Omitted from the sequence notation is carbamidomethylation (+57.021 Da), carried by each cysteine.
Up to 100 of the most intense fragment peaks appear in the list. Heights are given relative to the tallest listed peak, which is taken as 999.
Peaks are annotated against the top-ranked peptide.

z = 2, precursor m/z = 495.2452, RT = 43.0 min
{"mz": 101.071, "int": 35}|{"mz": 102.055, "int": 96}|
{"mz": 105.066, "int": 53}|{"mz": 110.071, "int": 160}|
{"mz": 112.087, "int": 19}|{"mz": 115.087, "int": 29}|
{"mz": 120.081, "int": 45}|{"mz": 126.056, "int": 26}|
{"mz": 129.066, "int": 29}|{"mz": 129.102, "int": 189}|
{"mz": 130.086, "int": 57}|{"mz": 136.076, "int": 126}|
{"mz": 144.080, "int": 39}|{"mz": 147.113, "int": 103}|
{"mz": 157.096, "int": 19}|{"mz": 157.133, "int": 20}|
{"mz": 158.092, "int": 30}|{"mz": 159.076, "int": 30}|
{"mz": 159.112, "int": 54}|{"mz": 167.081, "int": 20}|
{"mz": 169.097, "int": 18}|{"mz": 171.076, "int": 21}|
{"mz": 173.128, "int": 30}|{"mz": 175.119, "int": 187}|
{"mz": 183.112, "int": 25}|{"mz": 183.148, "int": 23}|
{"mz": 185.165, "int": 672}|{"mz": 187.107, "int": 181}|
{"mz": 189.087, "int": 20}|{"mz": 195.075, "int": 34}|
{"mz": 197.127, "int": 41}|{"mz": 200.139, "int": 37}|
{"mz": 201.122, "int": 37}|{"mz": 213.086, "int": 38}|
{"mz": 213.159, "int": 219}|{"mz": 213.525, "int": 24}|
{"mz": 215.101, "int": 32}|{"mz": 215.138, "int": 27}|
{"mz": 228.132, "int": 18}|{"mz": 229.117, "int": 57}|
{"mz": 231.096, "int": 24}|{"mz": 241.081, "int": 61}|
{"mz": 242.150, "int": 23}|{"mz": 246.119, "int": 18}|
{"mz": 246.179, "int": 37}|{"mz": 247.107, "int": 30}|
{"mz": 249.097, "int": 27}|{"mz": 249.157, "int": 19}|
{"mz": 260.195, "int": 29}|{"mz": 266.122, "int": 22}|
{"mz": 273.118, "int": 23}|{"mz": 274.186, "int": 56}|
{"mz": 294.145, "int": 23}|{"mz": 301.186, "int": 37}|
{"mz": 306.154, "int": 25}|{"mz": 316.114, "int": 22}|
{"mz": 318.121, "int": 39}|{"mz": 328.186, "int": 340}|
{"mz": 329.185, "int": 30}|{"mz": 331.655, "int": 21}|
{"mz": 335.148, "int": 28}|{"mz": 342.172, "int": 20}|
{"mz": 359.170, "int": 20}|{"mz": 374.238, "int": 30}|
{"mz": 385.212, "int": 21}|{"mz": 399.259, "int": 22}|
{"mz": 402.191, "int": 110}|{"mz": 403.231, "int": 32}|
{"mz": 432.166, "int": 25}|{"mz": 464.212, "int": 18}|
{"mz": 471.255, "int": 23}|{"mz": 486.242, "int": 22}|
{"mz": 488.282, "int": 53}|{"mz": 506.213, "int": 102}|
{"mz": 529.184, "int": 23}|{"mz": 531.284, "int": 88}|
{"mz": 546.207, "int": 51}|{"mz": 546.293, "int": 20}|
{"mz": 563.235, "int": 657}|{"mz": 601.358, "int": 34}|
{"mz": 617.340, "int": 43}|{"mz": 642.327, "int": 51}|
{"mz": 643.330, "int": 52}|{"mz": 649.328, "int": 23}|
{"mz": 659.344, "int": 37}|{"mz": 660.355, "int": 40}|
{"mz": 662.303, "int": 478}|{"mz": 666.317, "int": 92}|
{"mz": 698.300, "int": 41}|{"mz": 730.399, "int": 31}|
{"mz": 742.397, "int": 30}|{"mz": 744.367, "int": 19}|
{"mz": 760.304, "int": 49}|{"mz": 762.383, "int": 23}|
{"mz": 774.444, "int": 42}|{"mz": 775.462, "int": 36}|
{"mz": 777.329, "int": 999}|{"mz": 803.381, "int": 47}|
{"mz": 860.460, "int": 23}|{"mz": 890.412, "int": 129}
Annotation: 112.087 is imm R-NH3, 129.102 is int VG-CO, 157.096 is int VG, 158.092 is y1-NH3, 175.119 is y1, 185.165 is a2, 187.107 is int DV-CO, 201.122 is int LD-CO, 213.159 is b2, 215.101 is int DV, 229.117 is int LD, 318.121 is y2-NH3, 328.186 is b3, 331.655 is y6²⁺, 335.148 is y2, 432.166 is y3-NH3, 486.242 is parent-H2O²⁺, 506.213 is y4, 546.207 is y5-NH3, 563.235 is y5, 662.303 is y6, 760.304 is y7-NH3, 777.329 is y7, 890.412 is y8
Likeliest peptide: VLDVGGNCR
Certainty: very high
PTMs: only the fixed ones
Share of listed intensity explained: 61%
Cleavages seen: 7 of 8
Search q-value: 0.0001
Protein: Toll-like receptor 9 (Tlr9, Q9EQU3)
Location: 248-256
Taxon: Mus musculus
Neutral mass: 988.476 Da
Order not fixed by the main ion series: G6-N7

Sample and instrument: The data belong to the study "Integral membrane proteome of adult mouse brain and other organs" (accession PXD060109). Taxon: Mus musculus. Experimental condition: genotype: wild type; material: spleen; extract: integral membrane fraction (carbonate-extracted); time: adult. Cleaved with trypsin.